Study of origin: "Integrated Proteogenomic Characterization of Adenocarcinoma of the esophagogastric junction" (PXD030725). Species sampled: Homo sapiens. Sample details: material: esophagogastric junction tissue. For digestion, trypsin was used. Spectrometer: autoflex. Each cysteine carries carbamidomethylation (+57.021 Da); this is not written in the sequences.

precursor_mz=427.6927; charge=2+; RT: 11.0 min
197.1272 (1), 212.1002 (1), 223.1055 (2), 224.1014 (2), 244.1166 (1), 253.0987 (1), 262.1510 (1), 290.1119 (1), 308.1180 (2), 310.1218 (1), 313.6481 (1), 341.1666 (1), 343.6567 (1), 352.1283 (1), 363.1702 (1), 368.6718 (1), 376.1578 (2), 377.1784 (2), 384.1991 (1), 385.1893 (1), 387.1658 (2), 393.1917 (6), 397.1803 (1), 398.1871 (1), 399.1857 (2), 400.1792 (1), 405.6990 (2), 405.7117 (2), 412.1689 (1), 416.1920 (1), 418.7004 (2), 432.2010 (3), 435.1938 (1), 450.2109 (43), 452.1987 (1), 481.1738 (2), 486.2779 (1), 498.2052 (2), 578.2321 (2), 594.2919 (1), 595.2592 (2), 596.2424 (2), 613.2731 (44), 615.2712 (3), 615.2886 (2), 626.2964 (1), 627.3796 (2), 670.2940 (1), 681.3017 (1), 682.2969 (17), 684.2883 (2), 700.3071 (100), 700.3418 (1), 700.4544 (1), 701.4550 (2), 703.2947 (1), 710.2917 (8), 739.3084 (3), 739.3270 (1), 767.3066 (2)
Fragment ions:
262.15,y2
393.19,y3
450.21,y4
613.27,y5
700.31,y6
399.19,y7++
376.16,y3-NH3
432.20,y4-H2O
595.26,y5-H2O
596.24,y5-NH3
682.30,y6-H2O
224.10,b3-H2O
387.17,b4-H2O
Best match: GPSYGMSR [99%]
PTMs: none
Calculated mass: 853.3752 Da
Precursor mass error: -5.1 ppm
Bond coverage: 6 of 7
Order taken from the database: S7-R8